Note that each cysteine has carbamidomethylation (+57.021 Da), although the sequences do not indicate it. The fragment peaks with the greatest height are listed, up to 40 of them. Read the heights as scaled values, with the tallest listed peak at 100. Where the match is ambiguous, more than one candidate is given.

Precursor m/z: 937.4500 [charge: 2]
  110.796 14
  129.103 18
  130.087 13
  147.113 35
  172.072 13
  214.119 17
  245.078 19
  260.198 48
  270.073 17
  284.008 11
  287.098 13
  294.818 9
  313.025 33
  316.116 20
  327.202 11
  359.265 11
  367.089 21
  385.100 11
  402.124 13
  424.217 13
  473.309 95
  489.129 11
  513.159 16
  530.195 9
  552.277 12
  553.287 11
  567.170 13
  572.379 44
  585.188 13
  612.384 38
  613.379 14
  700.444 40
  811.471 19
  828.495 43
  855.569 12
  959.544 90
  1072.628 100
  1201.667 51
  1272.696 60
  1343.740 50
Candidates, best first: {"NGDDEAAELMQQVNVLK": "99%"}
Elemental formula: C77H128N22O30S
Calculated monoisotopic mass: 1872.8887 Da
Intensity explained: 80%
Taxon: Homo sapiens
What each peak is: 147.113: y1, 260.198: y2, 359.265: y3, 473.309: y4, 572.379: y5, 700.444: y6, 828.495: y7, 959.544: y8, 1072.628: y9, 1201.667: y10, 1272.696: y11, 1343.740: y12, 172.072: b2, 287.098: b3, 402.124: b4, 129.103: y1-18, 130.087: y1-17, 811.471: y7-17, 270.073: b3-17, 385.100: b4-17, 513.159: b5-18, 585.188: b6-17, 214.119: internal-VN, 245.078: internal-DE, 316.116: internal-DEA, 327.202: internal-NVL

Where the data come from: Sample: Homo sapiens. Dissociation method: HCD.